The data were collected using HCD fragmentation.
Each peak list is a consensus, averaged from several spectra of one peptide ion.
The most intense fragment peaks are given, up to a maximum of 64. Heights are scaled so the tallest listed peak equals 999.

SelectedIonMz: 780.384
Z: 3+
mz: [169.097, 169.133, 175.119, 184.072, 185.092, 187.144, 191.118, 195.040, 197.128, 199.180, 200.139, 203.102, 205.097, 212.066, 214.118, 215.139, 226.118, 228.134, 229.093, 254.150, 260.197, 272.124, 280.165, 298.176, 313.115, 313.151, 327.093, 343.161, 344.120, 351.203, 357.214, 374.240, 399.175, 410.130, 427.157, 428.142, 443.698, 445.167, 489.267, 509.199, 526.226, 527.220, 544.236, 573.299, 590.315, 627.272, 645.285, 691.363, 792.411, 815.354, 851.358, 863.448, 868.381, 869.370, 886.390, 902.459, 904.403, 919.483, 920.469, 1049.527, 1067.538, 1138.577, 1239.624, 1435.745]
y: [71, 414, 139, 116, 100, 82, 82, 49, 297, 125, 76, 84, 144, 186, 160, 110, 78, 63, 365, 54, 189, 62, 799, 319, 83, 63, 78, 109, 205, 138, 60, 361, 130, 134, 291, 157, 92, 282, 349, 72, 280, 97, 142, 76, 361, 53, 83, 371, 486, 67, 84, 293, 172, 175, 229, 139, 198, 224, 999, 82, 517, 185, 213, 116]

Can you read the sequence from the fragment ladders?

The neutral mass calculated from the precursor m/z 780.384 and charge 3+ is 2338.130 Da.

y fragments, read from the C-terminus, starting with one water and one proton (19.018):
y2 260.197: +241.179 = a mass that would fit K + L/I
y3 374.240: +114.043 = N
y4 489.267: +115.027 = perhaps D
y5 590.315: +101.048 = T
y6 691.363: +101.048 = T
y7 792.411: +101.048 = T
y8 863.448: +71.037 = A
y9 920.469: +57.021 = G
y10 1067.538: +147.069 = F
y11 1138.577: +71.039 = A
y12 1239.624: +101.047 = T
y14 1435.745: +196.121 = a mass that would fit P + V
Gap between the last y ion and the whole peptide (MH+): 903.39 = residues not identified by this step

b ladder as read from the N-terminus, with a proton (1.007) as the base:
b2 229.093: +228.086 = a mass that would fit M + P, or N + N
b3 344.120: +115.027 = D
b4 445.167: +101.047 = T
b5 544.236: +99.069 = V
b6 645.285: +101.049 = T
b ion 904.403: +259.118 = a mass that would fit C + R, or K + M, or M + Q

Reading, N- to C-terminus: [228.086]DTVT[259.118][196.121]TAFGATTT[115.027]N[241.179] (unresolved stretches are given as masses).

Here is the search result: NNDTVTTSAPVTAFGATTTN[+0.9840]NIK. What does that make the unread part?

- NN: calculated 228.086, observed 228.086
- TSA: calculated 259.117, observed 259.118
- PV: calculated 196.121, observed 196.121
- N[+0.9840]: calculated 115.027, observed 115.027
- IK: calculated 241.179, observed 241.179
The whole peptide comes to 2338.129 Da, against 2338.130 measured.

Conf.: 95%
Next best: NNDTVTTSAPVTAFGATTTNN[+0.9840]IK (confidence 5%)
Fragment ions for the first candidate:
| m/z | ion |
|---|---|
| 169.097 | int. AP |
| 169.133 | int. PV-CO |
| 185.092 | int. TT-H2O |
| 197.128 | int. PV |
| 200.139 | int. NI-CO |
| 203.102 | int. TT |
| 205.097 | int. FG |
| 212.066 | b2-NH3 |
| 228.134 | int. NI |
| 229.093 | b2 |
| 260.197 | y2 |
| 280.165 | int. PVT-H2O |
| 298.176 | int. PVT |
| 327.093 | b3-NH3 |
| 343.161 | int. N[+0.9840]NI |
| 344.120 | b3 |
| 357.214 | y3-NH3 |
| 374.240 | y3 |
| 427.157 | b4-H2O |
| 428.142 | b4-NH3 |
| 445.167 | b4 |
| 489.267 | y4 |
| 526.226 | b5-H2O |
| 527.220 | b5-H2O isotope |
| 544.236 | b5 |
| 573.299 | int. PVTAFG |
| 590.315 | y5 |
| 627.272 | b6-H2O |
| 645.285 | b6 |
| 691.363 | y6 |
| 792.411 | y7 |
| 815.354 | b8-H2O |
| 863.448 | y8 |
| 886.390 | b9-H2O |
| 902.459 | y9-H2O |
| 904.403 | b9 |
| 920.469 | y9 |
| 1049.527 | y10-H2O |
| 1067.538 | y10 |
| 1138.577 | y11 |
| 1239.624 | y12 |
| 1435.745 | y14 |